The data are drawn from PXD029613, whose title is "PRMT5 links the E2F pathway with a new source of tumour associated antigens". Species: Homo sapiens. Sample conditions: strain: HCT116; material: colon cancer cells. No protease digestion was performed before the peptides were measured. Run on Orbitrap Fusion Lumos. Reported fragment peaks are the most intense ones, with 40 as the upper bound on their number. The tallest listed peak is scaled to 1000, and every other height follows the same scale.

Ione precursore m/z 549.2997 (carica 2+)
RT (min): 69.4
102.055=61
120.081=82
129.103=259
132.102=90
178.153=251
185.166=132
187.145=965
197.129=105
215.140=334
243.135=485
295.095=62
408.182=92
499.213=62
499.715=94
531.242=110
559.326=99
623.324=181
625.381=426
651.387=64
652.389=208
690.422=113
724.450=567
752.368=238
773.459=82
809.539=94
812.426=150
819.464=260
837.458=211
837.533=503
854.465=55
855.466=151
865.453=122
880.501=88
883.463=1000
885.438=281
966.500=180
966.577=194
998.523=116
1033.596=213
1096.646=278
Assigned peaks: imm. E 102.055 | y1 132.102 | a2 187.145 | b2-18 197.129 | b2 215.140 | y2-18 243.135 | y3 408.182 | b5-18 559.326 | b6 690.422 | b7-64 773.459 | y6 812.426 | y7-64 819.464 | b7 837.458 | y7-18 865.453 | y7 883.463 | b8 966.500
Likeliest peptide: TLAKYLM(ox)EL (99%)
Modified residues: oxidation on M7 | Formula: C50H84N10O15S | Error: +0.9 ppm | Explained intensity: 48% | Cleavages seen: 5 of 8 | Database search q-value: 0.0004 | Neutral mass: 1096.585 Da | Stretches of unproven order: T1-L2, K4-L6